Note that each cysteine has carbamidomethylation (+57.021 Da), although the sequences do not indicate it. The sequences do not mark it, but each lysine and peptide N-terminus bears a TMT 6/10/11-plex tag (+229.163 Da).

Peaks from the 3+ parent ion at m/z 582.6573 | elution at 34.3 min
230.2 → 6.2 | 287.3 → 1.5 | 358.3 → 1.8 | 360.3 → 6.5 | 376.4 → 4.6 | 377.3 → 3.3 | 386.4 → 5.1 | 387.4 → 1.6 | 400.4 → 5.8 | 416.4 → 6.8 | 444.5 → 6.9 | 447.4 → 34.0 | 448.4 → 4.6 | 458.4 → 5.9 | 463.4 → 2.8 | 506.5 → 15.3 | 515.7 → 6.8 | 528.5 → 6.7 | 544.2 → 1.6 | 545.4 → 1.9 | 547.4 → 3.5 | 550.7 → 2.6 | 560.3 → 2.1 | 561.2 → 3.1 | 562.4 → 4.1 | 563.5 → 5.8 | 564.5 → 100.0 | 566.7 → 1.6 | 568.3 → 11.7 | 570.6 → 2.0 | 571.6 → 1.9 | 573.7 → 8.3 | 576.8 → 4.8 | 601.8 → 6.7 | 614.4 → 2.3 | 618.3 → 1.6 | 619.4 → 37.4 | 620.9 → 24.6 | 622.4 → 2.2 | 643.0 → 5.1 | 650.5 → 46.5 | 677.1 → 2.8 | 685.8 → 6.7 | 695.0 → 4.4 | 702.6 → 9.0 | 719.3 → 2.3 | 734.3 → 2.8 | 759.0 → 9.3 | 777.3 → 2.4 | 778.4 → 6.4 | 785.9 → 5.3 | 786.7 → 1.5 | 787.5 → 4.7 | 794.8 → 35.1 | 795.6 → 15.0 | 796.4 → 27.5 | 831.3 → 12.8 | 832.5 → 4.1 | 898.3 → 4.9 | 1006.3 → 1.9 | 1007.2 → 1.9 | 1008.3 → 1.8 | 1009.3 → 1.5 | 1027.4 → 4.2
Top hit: FEGRPVPDGDAK (confidence 0.99)
Mods: only the fixed ones | Monoisotopic mass: 1744.9514 Da | Precursor error: -0.7 ppm | Bond coverage: 9 of 11 | Protein match: SH3 and PX domain-containing protein 2B (SH3PXD2B, A1X283) | Location: 325-336 | Taxon: Homo sapiens
Ion assignments:
m/z 360.3: b4²⁺
m/z 376.4: y1
m/z 416.4: y6²⁺
m/z 447.4: y2
m/z 448.4: y2 isotope
m/z 458.4: b6²⁺
m/z 506.5: b2
m/z 562.4: y3
m/z 563.5: b3
m/z 564.5: b8²⁺
m/z 619.4: y4
m/z 620.9: y10²⁺
m/z 650.5: b10²⁺
m/z 702.6: b4-NH3
m/z 719.3: b4
m/z 734.3: y5
m/z 831.3: y6

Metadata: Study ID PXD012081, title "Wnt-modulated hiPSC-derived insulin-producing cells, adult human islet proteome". The sample is from Homo sapiens. Recorded for this sample: run type: fraction series; material: hiPSC-derived pancreatic endocrine cells and adult pancreatic islets (mixed in TMT pool); extract: basic pH reversed-phase peptide fraction. The proteins underwent trypsin digestion. Mass spectrometer: Orbitrap Fusion. Fragmentation method: CID. Fragment masses are of low resolution, good to about 0.5 m/z.